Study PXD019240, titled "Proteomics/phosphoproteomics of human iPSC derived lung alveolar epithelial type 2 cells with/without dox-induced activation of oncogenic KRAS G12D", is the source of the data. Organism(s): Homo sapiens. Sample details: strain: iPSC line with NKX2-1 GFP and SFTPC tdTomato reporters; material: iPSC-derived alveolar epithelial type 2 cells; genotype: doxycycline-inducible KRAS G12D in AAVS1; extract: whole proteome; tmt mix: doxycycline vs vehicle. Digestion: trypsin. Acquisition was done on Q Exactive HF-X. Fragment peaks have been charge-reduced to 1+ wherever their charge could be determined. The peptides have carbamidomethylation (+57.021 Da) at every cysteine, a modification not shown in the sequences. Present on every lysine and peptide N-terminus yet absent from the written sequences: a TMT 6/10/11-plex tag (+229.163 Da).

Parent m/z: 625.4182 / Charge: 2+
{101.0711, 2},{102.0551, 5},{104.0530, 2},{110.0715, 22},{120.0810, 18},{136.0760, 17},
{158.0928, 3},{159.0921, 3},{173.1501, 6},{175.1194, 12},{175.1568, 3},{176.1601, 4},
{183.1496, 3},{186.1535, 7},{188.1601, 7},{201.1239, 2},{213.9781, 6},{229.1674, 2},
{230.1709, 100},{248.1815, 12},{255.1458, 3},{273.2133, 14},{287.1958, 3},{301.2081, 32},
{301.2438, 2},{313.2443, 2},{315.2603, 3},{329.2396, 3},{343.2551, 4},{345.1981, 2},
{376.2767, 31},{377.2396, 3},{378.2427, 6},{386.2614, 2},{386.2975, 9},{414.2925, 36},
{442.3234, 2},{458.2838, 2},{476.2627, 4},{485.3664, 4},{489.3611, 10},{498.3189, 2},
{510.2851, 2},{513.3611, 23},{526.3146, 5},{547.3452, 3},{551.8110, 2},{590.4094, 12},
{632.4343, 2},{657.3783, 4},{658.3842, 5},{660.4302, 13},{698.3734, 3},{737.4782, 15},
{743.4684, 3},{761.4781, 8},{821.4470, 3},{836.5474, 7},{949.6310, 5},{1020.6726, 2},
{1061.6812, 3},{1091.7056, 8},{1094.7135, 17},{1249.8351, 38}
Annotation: {"imm(F)": 120.08, "whole tag": 230.17, "a1+": 273.21, "b1+": 301.21, "y1+": 376.28, "a2+": 386.30, "b2+": 414.29, "a3+": 485.37, "y2+": 489.36, "b3+": 513.36, "y3+": 590.41, "a4+": 632.43, "b4+": 660.43, "y4+": 737.48, "b5-H2O+": 743.47, "b5+": 761.48, "y5+": 836.55, "y6+": 949.63, "precursor+": 1249.84}
Candidates: {"ALVFTLK": "99%"}
PTMs: only the fixed ones
Mass error: +0.6 ppm
Matched intensity: 64%
Bonds covered: 6 of 6
Protein match: Transcription elongation factor A N-terminal and central domain-containing protein 2 (TCEANC2, Q96MN5)
Taxon: Homo sapiens
Residues whose order the peaks leave open: none